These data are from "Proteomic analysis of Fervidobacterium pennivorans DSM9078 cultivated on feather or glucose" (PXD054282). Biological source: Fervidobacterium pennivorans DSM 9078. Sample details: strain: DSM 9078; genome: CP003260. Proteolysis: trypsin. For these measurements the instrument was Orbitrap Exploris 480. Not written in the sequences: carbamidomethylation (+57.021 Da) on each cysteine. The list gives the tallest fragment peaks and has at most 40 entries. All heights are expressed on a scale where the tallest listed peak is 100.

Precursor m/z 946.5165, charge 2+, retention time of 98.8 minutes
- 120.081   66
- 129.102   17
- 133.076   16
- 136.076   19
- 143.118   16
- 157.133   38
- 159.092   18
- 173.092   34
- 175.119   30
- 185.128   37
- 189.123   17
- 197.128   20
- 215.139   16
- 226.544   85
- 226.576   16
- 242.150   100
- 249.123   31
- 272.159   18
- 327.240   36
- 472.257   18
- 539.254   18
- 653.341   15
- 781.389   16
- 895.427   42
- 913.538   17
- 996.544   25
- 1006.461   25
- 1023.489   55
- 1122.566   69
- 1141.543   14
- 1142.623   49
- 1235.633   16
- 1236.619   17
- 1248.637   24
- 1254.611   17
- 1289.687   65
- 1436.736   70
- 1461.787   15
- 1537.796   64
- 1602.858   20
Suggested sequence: ALGLTFFSERPGNVLTAV (confidence 90%)
PTMs: none
Calculated monoisotopic mass: 1891.0203 Da
Precursor error: -1.0 ppm
Bonds covered: 8 of 17
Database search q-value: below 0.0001
Protein: Serine-pyruvate aminotransferase/archaeal aspartate aminotransferase (Ferpe_0342, H9UAE0)
Position in protein: 278-295
Protein's organism: Fervidobacterium pennivorans
Fragment matches:
120.081	immonium F
157.133	a2
173.092	int(TA)
185.128	b2
189.123	y2
197.128	int(LT-H2O)
215.139	int(LT)
242.150	b3
249.123	int(TF)
272.159	y3-H2O
1142.623	y11
1289.687	y12
1436.736	y13
1537.796	y14
1602.858	b15